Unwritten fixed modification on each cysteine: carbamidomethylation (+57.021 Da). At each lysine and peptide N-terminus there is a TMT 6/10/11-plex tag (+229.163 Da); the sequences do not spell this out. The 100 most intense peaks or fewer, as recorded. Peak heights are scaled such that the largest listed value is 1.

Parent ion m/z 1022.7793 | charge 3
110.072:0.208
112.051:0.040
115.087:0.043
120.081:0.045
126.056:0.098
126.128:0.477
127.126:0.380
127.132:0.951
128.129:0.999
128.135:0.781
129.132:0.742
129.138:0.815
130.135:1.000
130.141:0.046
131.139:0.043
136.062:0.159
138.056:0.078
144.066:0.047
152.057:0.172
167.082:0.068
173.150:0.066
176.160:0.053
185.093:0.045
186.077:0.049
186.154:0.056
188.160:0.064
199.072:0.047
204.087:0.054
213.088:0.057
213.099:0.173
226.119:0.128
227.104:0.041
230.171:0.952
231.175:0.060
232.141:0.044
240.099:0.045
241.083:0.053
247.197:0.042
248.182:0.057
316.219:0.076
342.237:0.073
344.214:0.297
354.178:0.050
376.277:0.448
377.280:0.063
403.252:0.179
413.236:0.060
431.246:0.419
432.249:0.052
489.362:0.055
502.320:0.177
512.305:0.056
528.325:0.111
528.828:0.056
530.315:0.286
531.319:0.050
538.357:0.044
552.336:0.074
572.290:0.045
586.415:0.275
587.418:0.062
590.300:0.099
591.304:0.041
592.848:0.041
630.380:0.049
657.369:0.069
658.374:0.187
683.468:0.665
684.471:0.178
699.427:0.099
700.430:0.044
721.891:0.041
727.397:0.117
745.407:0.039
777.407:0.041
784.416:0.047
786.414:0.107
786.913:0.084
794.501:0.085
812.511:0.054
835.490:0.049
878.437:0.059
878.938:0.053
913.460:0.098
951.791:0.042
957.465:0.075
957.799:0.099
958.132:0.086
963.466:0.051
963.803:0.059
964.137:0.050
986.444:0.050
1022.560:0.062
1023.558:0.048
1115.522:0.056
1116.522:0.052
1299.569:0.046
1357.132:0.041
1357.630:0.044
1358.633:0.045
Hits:
1. NSVQSGES[+79.9663]DS[+79.9663]DEEEESREPPIK, probability 0.75
2. NSVQS[+79.9663]GESDS[+79.9663]DEEEESREPPIK, probability 0.20
Taxon: Mus musculus
Observed mass: 3065.316 Da
Annotated peaks (top candidate):
126.128  reporter
127.126  reporter
127.132  reporter
128.129  reporter
128.135  reporter
129.132  reporter
129.138  reporter
130.135  reporter
130.141  reporter
131.139  reporter
227.104  internal-EP
230.171  whole tag
231.175  whole tag+i
316.219  a1
342.237  y4^2
344.214  b1
376.277  y1
377.280  y1+i
403.252  a2
413.236  b2-18
431.246  b2
432.249  b2+i
489.362  y2
502.320  a3
512.305  b3-18
528.325  y7^2
528.828  y7^2+i
530.315  b3
531.319  b3+i
586.415  y3
587.418  y3+i
592.848  y8^2
630.380  a4
657.369  y9^2
658.374  b4
683.468  y4
684.471  y4+i
721.891  y10^2
727.397  b5-18
745.407  b5
777.407  y11-18^2
784.416  b6-18
786.414  y11^2
786.913  y11^2+i
794.501  y5-18
812.511  y5
878.437  y13-98^2
878.938  y13-98^2+i
913.460  b7-18
1115.522  b9-98
1116.522  b9-98+i

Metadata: Origin (species): Mus musculus. The sample: strain: C57BL/6J; material: pancreatic islets.